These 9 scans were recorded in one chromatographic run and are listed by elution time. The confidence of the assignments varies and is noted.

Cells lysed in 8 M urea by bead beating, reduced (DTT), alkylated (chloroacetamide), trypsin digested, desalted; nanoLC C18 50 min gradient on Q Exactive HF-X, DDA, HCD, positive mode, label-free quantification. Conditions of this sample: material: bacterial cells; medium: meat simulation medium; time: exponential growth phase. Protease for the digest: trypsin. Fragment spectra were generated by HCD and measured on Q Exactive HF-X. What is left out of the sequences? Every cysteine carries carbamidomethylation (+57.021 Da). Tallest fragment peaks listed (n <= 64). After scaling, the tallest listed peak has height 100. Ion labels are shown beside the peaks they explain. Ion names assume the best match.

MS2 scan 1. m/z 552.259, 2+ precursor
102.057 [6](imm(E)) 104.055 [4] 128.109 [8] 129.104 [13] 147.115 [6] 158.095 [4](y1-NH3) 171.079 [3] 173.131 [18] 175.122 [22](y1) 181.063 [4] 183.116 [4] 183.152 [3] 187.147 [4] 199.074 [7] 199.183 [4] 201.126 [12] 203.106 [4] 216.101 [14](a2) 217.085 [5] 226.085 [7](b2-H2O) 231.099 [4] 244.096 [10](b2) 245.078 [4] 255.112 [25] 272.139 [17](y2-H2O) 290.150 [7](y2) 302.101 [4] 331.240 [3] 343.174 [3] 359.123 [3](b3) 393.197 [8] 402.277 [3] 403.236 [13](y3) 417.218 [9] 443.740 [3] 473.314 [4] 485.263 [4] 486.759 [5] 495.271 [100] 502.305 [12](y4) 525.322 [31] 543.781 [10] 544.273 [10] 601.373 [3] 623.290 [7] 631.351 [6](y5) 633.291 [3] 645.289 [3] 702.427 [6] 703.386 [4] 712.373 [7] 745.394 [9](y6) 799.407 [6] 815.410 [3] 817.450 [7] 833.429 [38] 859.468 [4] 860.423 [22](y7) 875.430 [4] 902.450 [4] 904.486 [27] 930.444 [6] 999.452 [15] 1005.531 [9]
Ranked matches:
#1 NEDNEVIDR, confident, 99%
Apparently also in the isolation window: VTSDTQAAALK (2+), giving y1 147.115, b2 201.126, y3 331.240, y4 402.277, y5 473.314, y6 601.373, y7 702.427, y8 817.450, y9 904.486, y10 1005.531

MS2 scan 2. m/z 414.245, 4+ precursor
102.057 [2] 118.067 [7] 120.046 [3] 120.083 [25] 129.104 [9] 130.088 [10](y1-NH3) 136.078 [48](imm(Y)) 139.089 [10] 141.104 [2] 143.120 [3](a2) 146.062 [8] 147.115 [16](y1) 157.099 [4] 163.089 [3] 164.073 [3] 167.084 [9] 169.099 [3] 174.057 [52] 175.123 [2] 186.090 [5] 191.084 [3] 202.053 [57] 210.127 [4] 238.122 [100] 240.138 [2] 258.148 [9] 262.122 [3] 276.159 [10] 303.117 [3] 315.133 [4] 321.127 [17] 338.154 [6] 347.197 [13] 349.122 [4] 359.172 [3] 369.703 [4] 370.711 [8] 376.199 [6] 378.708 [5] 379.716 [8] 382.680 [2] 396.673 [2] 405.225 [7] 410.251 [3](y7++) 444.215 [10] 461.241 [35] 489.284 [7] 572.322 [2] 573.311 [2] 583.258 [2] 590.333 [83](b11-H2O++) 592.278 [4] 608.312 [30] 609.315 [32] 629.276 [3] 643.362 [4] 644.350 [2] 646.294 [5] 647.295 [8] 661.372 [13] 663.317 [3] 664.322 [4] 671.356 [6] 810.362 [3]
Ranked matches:
#1 AVTTSVIYPHKPVNK, possible, 60%
#2 something unlisted, possible, 40%

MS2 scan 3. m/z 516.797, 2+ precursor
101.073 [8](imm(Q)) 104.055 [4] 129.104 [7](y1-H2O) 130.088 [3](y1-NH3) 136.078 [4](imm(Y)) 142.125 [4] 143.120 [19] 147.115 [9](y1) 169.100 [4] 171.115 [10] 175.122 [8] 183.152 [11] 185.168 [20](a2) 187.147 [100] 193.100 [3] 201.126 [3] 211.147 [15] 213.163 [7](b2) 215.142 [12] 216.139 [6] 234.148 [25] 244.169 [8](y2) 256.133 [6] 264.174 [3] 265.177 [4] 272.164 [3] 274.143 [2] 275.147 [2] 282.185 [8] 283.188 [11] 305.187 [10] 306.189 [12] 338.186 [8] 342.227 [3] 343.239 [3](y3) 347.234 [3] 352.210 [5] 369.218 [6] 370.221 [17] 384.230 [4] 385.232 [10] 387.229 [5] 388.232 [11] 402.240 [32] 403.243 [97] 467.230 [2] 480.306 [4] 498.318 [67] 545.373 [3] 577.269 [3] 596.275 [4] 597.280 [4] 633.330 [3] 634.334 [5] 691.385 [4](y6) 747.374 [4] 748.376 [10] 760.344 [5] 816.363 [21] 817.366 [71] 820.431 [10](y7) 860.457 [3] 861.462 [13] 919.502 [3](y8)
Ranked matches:
#1 IVEYGQVPK, probable, 90%
Apparently also in the isolation window: TIGYEEYR (2+), giving y1 175.122, b2 215.142, b3 272.164, y2 338.186, y3 467.230, y4 596.275, y6 816.363

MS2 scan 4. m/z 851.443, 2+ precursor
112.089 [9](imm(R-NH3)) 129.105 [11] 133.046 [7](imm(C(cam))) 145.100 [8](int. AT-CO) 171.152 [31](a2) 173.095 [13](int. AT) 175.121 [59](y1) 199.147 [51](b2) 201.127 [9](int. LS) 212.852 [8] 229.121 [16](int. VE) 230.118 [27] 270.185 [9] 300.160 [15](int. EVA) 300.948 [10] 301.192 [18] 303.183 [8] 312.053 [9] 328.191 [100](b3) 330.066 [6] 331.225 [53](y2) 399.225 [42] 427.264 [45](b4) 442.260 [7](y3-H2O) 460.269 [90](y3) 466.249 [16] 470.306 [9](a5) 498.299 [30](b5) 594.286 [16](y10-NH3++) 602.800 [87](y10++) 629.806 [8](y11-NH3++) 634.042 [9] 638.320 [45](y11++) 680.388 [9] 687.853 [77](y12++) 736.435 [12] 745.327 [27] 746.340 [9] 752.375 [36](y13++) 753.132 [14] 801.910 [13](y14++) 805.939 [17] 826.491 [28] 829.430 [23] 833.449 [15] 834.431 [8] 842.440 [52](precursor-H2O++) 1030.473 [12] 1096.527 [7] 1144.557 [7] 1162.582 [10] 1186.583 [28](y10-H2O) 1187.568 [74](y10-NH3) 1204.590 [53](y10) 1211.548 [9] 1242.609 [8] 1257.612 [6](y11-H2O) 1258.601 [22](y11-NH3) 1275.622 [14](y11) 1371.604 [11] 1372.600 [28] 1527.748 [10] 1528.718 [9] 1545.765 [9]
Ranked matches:
#1 VVEVAPCATLSDERR, confident, 99%

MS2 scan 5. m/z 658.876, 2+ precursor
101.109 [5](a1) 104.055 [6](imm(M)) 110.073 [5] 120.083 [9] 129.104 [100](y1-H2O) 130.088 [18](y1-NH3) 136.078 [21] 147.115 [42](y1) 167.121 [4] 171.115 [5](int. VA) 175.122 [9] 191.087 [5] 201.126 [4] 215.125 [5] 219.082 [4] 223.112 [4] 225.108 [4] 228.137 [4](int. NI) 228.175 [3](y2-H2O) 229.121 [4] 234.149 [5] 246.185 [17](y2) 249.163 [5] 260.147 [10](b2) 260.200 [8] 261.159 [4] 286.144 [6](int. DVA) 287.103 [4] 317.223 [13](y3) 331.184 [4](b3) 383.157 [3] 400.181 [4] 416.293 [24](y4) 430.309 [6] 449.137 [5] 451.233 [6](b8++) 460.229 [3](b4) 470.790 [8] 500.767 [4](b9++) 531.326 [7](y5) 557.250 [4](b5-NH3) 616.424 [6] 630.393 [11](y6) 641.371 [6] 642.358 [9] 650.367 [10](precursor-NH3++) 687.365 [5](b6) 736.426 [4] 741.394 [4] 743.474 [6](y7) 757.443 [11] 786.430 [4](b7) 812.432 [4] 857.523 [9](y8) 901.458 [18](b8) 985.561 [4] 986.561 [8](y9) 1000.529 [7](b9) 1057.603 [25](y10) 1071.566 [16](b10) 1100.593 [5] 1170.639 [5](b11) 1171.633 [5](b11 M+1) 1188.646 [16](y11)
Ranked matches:
#1 KMAENIVDVAVK, confident, 99%

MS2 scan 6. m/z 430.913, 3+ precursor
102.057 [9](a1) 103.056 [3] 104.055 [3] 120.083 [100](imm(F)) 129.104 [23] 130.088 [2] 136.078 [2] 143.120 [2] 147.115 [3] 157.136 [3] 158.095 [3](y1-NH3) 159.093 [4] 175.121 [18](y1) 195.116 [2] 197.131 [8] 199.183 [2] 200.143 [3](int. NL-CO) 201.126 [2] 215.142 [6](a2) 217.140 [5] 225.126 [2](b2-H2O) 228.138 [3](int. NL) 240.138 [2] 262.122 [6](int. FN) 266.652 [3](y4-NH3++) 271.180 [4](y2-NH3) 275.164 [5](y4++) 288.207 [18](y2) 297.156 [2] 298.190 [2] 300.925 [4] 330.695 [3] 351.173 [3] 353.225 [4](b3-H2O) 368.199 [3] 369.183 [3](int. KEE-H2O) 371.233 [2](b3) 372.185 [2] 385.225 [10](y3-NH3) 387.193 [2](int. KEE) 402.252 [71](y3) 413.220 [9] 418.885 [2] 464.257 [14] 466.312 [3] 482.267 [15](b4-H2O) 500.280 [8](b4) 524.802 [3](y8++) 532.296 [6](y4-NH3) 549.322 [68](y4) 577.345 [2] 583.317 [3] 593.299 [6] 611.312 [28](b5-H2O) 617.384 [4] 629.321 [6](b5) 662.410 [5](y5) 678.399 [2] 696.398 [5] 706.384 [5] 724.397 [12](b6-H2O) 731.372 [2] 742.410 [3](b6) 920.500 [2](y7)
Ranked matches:
#1 ELKEELFNLR, confident, 99%

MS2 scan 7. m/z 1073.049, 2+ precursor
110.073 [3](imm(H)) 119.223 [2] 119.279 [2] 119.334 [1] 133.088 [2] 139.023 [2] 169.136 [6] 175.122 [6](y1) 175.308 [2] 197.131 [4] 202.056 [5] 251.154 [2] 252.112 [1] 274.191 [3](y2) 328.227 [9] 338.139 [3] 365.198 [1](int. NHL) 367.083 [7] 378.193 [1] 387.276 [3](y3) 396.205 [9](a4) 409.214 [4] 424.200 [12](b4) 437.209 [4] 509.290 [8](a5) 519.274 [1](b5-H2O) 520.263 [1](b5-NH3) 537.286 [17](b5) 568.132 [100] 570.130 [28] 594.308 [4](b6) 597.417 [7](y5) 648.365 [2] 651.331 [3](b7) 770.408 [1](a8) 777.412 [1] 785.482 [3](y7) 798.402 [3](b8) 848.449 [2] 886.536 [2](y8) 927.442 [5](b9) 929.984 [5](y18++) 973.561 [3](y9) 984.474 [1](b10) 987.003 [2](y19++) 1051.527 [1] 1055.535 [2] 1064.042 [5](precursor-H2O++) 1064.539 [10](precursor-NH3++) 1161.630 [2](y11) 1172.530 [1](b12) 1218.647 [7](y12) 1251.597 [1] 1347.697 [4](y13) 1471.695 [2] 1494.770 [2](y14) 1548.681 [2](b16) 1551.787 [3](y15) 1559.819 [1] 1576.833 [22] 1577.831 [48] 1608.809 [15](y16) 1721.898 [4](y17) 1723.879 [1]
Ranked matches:
#1 ATNHLGGFEGGMSTGMPIIVR, confident, 99%

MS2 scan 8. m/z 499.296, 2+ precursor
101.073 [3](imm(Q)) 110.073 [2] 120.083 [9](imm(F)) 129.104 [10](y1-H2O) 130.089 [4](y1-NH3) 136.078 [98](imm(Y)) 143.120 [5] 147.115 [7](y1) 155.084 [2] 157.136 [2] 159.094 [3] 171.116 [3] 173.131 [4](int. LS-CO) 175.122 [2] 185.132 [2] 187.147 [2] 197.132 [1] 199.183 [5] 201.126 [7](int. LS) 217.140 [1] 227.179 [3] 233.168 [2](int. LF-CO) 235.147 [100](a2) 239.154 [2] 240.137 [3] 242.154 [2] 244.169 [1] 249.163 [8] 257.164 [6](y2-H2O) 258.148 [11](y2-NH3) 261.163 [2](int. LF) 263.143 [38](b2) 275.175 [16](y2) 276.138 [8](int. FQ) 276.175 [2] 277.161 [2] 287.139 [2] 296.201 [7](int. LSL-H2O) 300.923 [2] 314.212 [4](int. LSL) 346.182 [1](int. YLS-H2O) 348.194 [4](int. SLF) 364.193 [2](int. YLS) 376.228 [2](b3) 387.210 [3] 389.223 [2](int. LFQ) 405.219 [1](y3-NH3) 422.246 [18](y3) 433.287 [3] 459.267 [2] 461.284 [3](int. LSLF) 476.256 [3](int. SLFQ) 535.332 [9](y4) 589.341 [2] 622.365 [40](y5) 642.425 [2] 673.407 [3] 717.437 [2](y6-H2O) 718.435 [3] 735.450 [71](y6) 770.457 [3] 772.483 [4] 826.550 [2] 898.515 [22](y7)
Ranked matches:
#1 VYLSLFQK, confident, 99%

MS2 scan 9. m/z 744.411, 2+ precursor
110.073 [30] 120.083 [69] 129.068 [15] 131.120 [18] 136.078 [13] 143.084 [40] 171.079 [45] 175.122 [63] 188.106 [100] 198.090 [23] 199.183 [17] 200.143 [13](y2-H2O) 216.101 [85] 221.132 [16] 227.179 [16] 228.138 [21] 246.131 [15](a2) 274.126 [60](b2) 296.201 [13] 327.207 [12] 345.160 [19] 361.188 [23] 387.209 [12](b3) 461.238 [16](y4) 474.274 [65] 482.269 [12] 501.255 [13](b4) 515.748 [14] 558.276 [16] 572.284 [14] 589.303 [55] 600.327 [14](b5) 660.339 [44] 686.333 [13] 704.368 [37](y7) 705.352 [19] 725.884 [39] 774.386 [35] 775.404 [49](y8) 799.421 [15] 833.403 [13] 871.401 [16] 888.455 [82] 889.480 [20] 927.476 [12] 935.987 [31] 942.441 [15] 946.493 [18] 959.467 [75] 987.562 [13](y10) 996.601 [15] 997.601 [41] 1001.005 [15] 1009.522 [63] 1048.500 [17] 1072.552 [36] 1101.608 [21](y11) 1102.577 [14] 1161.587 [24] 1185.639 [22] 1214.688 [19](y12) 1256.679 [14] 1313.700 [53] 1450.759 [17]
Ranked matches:
#1 LCLNVLAGSVENAK, probable, 90%
Apparently also in the isolation window: NTFGSYLHGALLANNADLADR (3+), giving y1 175.122, b2 216.101, y3 361.188, y4 474.274, y5 589.303, y6 660.339, y7 774.386, y9 959.467, b10 1048.500, y10 1072.552, b11 1161.587, y11 1185.639, y12 1256.679, y13 1313.700, y14 1450.759